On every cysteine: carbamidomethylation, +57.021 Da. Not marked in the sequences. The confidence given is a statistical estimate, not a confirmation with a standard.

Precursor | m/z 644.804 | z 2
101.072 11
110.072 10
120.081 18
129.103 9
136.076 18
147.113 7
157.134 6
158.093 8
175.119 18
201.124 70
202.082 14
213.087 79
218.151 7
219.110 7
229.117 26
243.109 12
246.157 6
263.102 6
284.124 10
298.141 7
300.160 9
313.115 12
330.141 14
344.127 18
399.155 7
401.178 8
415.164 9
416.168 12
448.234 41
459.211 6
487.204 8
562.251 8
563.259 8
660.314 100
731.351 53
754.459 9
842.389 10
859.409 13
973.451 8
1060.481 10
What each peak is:
ion	m/z
y1+ +R	175.12
y2+ +A	246.16
y4+ +MA	448.23
y5+ +D	563.26
y6+ +P	660.31
y7+ +A	731.35
y8+ +Q	859.41
y9+ +N	973.45
y10+ +S	1060.48
b2+ +DL	229.12
y1-NH3+	158.09
y8-NH3+	842.39
b3-H2O+	298.14
a2+	201.12
internal SN	202.08
internal PD	213.09
internal NQ	243.11
internal APD	284.12
internal SNQ	330.14
internal PDM	344.13
internal SNQA	401.18
internal APDM	415.16
Imm-Q	101.07
Likeliest peptide: DLSNQAPDMAAR
Assignment confidence: 99%
Other contenders: nothing close
Bonds covered: 9 of 11
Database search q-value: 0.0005
Stretches of unproven order: D1-L2, M9-A10

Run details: Sampled organism(s): Arabidopsis thaliana. Conditions of this sample: material: immunoprecipitated protein; extract: immunoprecipitation, tryptic digest. Digestion: trypsin. Instrument used: Q Exactive HF. Fragmentation used: HCD.